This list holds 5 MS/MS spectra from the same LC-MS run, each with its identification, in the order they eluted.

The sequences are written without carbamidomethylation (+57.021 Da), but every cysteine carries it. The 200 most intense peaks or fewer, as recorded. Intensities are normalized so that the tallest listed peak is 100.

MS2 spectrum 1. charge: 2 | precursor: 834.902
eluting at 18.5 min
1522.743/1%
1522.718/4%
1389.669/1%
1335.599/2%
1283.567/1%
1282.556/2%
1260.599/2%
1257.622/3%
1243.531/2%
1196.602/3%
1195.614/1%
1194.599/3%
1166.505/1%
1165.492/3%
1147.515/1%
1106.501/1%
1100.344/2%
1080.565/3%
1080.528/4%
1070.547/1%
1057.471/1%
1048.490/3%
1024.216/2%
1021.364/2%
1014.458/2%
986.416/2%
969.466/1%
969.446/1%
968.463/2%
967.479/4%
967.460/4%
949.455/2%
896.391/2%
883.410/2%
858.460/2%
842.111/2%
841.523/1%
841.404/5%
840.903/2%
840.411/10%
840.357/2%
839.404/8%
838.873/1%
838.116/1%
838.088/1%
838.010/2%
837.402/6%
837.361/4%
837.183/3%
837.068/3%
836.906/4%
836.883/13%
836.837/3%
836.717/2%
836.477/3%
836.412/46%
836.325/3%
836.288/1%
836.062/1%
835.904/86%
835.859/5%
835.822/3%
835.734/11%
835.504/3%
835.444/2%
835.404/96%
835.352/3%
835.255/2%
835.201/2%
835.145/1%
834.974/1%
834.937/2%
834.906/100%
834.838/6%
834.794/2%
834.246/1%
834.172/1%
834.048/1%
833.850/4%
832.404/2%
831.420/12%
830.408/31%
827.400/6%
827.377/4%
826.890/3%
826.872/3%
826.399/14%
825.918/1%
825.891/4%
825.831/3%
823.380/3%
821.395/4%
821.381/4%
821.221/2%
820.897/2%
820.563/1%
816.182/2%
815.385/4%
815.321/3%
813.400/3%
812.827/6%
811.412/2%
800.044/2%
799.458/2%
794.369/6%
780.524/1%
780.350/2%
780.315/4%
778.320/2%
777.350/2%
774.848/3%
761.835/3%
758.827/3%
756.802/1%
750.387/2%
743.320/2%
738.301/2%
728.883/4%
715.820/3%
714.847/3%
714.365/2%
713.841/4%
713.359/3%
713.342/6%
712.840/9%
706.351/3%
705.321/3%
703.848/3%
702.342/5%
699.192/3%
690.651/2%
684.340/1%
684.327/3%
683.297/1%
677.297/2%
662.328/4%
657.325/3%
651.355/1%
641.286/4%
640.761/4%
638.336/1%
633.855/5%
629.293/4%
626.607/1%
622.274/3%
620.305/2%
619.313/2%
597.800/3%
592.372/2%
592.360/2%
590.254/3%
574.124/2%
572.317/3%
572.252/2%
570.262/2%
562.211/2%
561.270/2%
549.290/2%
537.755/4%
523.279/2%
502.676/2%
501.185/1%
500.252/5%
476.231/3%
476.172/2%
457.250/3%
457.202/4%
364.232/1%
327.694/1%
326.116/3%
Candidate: LMTENIHPNACQIK 0.99
Residues whose order the peaks leave open: L1-M2, P8-N9
Peak identities:
457.202	b4-H2O
561.270	b10++
597.800	y10++
619.313	y5
641.286	b11++
662.328	y11++
684.327	b6-H2O
702.342	b6
703.848	y12-H2O++
705.321	b12++
712.840	y12++
713.342	y12++ 13C
713.841	y12++ 13C2
811.412	a7
813.400	y7-NH3
821.395	b7-H2O
825.891	p-H2O++
826.399	p-NH3++
830.408	y7
834.906	p++
839.404	b7
967.479	y8
1080.565	y9
1194.599	y10
1522.718	b13

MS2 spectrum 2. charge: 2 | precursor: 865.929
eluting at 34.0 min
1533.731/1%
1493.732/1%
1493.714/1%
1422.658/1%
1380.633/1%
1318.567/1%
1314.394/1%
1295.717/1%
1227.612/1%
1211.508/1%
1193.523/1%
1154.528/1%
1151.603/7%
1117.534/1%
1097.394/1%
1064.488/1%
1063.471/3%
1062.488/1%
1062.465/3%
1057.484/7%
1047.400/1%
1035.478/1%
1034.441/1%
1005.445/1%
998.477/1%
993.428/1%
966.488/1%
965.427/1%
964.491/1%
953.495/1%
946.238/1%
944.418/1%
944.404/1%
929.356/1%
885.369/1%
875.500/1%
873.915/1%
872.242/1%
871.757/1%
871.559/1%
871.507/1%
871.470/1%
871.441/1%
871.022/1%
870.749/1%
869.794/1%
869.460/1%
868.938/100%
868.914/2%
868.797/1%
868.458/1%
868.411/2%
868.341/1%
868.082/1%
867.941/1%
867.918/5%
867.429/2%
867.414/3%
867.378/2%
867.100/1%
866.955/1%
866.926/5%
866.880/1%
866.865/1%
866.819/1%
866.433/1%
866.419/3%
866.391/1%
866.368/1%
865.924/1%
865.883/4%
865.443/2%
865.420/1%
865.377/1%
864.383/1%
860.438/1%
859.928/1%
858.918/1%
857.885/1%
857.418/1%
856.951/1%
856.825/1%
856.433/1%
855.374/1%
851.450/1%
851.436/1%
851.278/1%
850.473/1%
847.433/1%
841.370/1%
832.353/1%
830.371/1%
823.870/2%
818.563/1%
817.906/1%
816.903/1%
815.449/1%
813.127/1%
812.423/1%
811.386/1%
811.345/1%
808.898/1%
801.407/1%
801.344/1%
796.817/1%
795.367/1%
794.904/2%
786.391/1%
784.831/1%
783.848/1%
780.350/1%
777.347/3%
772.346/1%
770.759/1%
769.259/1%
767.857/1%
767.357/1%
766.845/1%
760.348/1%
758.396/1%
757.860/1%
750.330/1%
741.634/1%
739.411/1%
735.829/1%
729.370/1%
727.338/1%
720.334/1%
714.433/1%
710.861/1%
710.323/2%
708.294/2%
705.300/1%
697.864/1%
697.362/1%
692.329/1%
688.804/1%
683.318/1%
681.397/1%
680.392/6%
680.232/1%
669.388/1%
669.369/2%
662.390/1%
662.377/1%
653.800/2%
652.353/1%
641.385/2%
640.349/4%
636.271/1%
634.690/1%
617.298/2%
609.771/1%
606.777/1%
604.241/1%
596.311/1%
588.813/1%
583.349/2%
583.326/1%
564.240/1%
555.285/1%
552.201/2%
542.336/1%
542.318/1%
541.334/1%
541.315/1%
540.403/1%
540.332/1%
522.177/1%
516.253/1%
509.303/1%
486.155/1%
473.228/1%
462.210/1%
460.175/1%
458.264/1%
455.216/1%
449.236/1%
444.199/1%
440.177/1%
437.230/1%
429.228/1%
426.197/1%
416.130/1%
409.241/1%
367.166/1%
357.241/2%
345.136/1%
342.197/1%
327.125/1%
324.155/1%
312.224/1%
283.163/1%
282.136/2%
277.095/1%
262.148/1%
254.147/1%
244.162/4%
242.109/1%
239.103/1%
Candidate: VVILDEPTSGM[+15.9949]DPVSR 0.90
Residues whose order the peaks leave open: L4-D5, T8-S9, M11-D12, P13-V14, S15-R16
Peak identities:
262.148	y2
312.224	b3
458.264	y4
540.332	b5
555.285	y5-H2O
669.369	b6
710.323	y13++
720.334	y6
757.860	y14-H2O++
766.845	y14++
777.347	y7
857.418	p-NH3++
865.924	p++
866.419	p++ 13C
965.427	y9
998.477	y10-CH4SO
1062.488	y10

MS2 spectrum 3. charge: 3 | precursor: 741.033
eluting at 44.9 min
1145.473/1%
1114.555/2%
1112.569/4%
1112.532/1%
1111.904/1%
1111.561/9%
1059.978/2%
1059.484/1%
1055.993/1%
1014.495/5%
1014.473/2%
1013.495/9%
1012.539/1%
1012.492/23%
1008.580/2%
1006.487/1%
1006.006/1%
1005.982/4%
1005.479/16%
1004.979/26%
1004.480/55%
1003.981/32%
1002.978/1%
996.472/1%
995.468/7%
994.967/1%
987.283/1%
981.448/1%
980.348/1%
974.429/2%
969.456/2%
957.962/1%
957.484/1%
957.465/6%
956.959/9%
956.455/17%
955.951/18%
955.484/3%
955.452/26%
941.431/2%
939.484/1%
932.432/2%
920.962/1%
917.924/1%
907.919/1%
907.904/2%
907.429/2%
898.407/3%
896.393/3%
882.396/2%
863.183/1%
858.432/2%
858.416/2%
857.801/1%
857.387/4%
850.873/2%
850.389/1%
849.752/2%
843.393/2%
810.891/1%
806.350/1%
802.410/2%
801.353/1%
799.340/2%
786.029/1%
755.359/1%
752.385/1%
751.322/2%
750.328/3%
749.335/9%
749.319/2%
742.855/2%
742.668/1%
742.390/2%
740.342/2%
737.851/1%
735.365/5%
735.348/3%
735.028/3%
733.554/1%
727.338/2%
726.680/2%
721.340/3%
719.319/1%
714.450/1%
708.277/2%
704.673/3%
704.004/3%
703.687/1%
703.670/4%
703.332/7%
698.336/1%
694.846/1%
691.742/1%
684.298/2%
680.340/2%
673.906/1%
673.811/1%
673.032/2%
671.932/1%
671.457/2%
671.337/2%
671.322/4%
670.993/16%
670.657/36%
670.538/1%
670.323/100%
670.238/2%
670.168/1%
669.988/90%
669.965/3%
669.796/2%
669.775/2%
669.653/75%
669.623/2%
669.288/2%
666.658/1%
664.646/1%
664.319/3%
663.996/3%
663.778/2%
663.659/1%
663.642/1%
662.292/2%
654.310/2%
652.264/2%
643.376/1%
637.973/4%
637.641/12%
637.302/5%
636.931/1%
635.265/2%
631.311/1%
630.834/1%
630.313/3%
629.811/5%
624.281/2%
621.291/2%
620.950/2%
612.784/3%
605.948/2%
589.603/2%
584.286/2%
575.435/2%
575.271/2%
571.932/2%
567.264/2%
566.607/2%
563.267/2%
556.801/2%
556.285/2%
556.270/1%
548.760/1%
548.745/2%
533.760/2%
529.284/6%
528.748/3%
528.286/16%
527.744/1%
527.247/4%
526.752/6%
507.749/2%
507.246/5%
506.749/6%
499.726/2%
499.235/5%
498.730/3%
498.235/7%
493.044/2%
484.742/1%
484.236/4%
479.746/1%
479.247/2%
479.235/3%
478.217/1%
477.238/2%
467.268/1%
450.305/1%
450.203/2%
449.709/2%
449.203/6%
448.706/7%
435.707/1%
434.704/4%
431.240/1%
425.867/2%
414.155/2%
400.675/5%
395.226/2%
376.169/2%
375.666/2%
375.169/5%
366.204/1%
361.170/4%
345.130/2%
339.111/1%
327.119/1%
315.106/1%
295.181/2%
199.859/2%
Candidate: ITPPISCGHFVGPGCLPHFK 0.90
Residues whose order the peaks leave open: I1-T2, P4-I5, S6-H9, G14-L16, H18-K20
Peak identities:
395.226	internal-PPIS
431.240	y3
498.235	y9-NH3++
506.749	y9++
507.246	y9++ 13C
507.749	y9++ 13C2
528.286	y4
529.284	y4 13C
556.285	y10++
629.811	y11++
630.313	y11++ 13C
637.302	y17+++
669.653	y18+++
735.028	p-H2O+++
735.348	p-NH3+++
735.365	p-H2O+++ 13C
850.389	y15++
858.416	y7
898.407	y16-NH3++
955.452	y17++
955.484	y8
955.951	y17++ 13C
956.455	y17++ 13C2
956.959	y17++ 13C3
994.967	y18-H2O++
995.468	y9-NH3
996.472	y9-NH3 13C
1003.981	y18++
1004.480	y18++ 13C
1004.979	y18++ 13C2
1005.479	y18++ 13C3
1012.492	y9
1013.495	y9 13C
1014.495	y9 13C2
1111.561	y10
1112.569	y10 13C

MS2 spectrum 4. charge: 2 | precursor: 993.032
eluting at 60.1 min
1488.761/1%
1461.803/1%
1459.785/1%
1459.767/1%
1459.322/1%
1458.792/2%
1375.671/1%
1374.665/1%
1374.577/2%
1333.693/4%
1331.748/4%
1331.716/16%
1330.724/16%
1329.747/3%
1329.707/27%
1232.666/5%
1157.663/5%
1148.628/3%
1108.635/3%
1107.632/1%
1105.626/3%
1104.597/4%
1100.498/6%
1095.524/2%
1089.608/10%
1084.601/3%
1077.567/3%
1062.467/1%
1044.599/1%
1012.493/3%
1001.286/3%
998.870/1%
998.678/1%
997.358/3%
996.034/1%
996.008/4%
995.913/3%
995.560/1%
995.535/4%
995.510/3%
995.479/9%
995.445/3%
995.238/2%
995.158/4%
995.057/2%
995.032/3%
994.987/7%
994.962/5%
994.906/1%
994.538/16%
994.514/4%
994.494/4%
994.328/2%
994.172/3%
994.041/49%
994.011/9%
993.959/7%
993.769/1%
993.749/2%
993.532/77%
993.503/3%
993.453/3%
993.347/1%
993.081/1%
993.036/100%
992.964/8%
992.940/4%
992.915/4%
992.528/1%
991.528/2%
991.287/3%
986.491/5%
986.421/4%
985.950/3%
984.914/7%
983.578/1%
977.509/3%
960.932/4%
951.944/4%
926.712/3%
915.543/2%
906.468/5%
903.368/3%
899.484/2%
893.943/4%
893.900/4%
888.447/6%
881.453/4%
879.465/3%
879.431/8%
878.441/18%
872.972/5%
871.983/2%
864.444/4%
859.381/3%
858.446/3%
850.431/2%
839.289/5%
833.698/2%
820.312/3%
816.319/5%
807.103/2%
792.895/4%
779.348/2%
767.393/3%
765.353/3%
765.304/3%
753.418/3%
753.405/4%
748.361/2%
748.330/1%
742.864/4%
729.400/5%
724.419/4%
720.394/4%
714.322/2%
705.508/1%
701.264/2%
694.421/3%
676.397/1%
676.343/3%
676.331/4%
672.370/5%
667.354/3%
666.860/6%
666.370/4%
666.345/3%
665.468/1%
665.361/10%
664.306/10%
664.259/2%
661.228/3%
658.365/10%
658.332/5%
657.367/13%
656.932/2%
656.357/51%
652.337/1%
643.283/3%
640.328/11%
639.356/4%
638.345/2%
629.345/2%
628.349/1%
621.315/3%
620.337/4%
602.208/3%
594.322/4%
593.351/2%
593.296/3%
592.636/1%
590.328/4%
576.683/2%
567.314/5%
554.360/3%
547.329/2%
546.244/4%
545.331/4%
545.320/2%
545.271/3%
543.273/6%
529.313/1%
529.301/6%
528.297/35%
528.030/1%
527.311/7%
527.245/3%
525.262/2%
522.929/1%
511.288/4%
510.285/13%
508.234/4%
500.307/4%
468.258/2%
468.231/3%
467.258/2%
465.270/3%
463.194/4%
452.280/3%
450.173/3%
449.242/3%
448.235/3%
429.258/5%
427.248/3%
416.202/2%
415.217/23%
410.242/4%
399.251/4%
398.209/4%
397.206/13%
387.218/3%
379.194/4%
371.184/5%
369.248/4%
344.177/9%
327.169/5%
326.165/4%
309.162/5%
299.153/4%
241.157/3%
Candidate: ELTALQPQLILTSEETAK 0.99
Residues whose order the peaks leave open: E1-L2, S13-E14, E15-K18
Peak identities:
326.165	b3-H2O
344.177	b3
387.218	a4
397.206	b4-H2O
398.209	b4-H2O 13C
415.217	b4
448.235	y4
452.280	internal-PQLI
467.258	internal-LQPQ
500.307	a5
510.285	b5-H2O
511.288	b5-H2O 13C
528.297	b5
529.301	b5 13C
638.345	b6-H2O
656.357	b6
664.306	y6
665.361	y12++
720.394	y13-H2O++
729.400	y13++
748.330	y7-NH3
753.418	b7
765.353	y7
864.444	b8-NH3
871.983	y16++
878.441	y8
881.453	b8
977.509	b9-NH3
993.036	p++
1089.608	b10-H2O
1104.597	y10
1107.632	b10
1232.666	y11
1329.707	y12

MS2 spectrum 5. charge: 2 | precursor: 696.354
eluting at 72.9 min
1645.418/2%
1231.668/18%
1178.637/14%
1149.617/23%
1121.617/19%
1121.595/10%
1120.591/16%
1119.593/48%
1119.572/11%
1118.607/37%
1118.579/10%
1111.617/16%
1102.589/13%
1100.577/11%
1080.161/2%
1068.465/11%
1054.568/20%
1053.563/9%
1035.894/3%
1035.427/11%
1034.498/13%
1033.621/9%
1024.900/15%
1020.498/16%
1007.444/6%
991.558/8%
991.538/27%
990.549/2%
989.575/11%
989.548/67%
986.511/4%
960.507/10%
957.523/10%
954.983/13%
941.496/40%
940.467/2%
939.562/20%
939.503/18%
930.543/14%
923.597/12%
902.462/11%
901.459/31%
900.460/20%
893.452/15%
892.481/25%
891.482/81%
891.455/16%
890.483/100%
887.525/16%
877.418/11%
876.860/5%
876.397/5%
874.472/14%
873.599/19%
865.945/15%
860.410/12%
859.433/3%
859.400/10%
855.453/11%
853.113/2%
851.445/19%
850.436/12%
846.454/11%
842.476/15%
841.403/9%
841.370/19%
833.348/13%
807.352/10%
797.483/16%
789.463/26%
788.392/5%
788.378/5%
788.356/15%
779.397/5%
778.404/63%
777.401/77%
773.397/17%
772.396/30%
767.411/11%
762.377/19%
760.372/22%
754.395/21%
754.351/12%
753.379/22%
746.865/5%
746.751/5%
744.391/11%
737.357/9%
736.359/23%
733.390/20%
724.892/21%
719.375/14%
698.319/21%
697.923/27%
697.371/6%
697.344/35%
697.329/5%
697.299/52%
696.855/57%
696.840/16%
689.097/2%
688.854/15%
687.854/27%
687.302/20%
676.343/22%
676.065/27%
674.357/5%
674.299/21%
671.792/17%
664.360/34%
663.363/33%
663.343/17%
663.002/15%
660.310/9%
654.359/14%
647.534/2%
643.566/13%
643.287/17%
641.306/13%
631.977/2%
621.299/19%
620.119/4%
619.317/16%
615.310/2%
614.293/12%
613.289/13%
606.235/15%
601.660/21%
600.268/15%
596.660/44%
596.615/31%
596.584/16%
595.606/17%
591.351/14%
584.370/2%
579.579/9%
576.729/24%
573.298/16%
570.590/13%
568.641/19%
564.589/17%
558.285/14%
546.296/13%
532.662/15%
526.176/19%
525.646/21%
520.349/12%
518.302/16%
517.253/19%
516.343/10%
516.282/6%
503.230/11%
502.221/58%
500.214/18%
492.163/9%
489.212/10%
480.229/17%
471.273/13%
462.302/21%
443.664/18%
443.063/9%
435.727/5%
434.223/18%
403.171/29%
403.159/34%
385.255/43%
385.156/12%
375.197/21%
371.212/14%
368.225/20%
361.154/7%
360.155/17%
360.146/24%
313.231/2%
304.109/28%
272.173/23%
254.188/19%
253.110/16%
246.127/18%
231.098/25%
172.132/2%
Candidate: CLEVLNFMLPR 0.99
Residues whose order the peaks leave open: F7-M8, P10-R11
Peak identities:
246.127	a2
272.173	y2
368.225	y3-NH3
375.197	internal-LNF
385.156	b3-H2O
385.255	y3
403.159	b3
502.221	b4
615.310	b5
663.363	y5
687.854	p-NH3++
760.372	y6-NH3
777.401	y6
778.404	y6 13C
859.400	b7-NH3
890.483	y7
891.482	y7 13C
892.481	y7 13C2
989.548	y8
990.549	y8 13C
1007.444	b8
1100.577	y9-H2O
1118.607	y9
1231.668	y10

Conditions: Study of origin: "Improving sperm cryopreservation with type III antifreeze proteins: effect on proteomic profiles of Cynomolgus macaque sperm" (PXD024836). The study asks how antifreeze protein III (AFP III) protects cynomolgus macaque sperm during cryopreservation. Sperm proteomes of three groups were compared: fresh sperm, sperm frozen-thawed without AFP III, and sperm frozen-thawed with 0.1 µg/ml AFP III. Sample details: organism: Macaca fascicularis; material: sperm. Proteins were proteolysed with trypsin. Instrument: timsTOF Pro.